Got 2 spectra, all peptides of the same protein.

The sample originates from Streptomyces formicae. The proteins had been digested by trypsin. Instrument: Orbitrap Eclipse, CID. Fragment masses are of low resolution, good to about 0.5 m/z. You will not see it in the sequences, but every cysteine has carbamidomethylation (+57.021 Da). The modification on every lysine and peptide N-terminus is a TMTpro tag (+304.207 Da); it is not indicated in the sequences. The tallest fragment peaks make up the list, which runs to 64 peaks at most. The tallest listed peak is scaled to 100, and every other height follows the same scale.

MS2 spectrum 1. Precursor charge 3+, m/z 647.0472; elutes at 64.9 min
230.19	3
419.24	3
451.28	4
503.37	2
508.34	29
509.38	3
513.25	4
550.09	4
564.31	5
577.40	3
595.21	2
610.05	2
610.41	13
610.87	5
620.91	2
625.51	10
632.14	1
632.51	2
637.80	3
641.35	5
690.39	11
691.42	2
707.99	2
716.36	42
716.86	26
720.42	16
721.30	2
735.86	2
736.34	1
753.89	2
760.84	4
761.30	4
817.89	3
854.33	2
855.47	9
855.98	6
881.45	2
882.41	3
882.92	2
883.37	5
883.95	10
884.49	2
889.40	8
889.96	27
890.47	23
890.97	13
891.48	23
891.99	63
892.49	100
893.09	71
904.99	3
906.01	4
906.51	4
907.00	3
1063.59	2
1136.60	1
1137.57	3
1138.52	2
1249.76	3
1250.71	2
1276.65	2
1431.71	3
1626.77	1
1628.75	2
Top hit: NGTIPYLRPDGK (99%)
Fragment matches:
b10++ 716.36
y2+ 508.34
y4+ 720.42
b8++ 610.41
b4+ 690.39
y8++ 625.51
p-H2O+++ 641.35
y11++ 760.84
y1+ 451.28
y2+ isotope 509.38
y8+ 1249.76
b10+ 1431.71
b3+ 577.40
b1+ 419.24
b7+ 1063.59
b4+ isotope 691.42
y8+ isotope 1250.71
y4+ isotope 721.30

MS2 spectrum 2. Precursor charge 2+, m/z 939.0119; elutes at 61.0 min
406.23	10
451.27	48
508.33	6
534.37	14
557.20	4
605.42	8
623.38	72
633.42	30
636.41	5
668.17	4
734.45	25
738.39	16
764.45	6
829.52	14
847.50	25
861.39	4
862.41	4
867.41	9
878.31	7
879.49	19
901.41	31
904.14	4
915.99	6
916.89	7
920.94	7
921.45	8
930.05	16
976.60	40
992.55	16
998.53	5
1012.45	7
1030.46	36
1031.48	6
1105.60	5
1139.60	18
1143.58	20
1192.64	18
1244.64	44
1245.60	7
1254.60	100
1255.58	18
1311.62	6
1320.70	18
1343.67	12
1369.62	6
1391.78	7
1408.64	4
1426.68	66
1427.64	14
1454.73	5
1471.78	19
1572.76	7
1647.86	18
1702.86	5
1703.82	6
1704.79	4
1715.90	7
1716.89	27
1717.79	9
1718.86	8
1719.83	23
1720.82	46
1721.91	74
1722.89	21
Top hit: TQVTIEYDGDK (99%)
Fragment matches:
b8+ 1254.60
y3+ 623.38
b10+ 1426.68
y1+ 451.27
y8+ 1244.64
b6+ 976.60
y6+ 1030.46
y5+ 901.41
b3+ 633.42
b5+ 847.50
b4+ 734.45
y7+ 1143.58
y10+ 1471.78
b7+ 1139.60
b8+ isotope 1255.58
p-H2O++ 930.05
y4+ 738.39
b5-H2O+ 829.52
b2+ 534.37
b10+ isotope 1427.64
y9+ 1343.67
b1+ 406.23
a3+ 605.42
y8+ isotope 1245.60
y6-H2O+ 1012.45
y6+ isotope 1031.48
b9+ 1311.62
y10-NH3+ 1454.73
b10-H2O+ 1408.64

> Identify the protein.
S-adenosylmethionine synthase (metK, A0ABY3WMX8).

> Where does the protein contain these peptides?
NGTIPYLRPDGK (170-181), TQVTIEYDGDK (182-192).

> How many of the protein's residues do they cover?
23 of the 407 residues, or 6%.